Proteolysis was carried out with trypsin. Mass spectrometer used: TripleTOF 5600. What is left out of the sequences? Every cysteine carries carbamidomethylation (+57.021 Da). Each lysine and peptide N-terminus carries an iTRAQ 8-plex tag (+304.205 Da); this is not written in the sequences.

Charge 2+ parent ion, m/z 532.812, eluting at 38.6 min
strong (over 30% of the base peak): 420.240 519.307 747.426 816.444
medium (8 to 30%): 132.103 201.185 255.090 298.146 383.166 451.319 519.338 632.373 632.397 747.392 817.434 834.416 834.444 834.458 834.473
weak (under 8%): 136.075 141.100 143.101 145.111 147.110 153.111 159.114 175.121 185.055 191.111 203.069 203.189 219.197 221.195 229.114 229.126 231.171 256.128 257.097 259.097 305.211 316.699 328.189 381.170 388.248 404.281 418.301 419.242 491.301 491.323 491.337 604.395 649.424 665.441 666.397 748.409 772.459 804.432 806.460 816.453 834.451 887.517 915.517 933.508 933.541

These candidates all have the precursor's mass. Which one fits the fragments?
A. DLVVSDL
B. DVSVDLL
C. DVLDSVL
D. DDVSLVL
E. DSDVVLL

C fits best.

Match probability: 98%
Assigned peaks: 132.103 (y_1), 231.171 (y_2), 420.240 (b_1), 519.307 (b_2), 632.397 (b_3), 747.426 (b_4), 834.451 (b_5), 933.508 (b_6), 816.444 (b_5-H2O), 915.517 (b_6-H2O), 491.323 (a_2), 604.395 (a_3), 806.460 (a_5), 185.055 (int DS-H2O), 203.069 (int DS), 328.189 (int VLD), 305.211 (tag ion)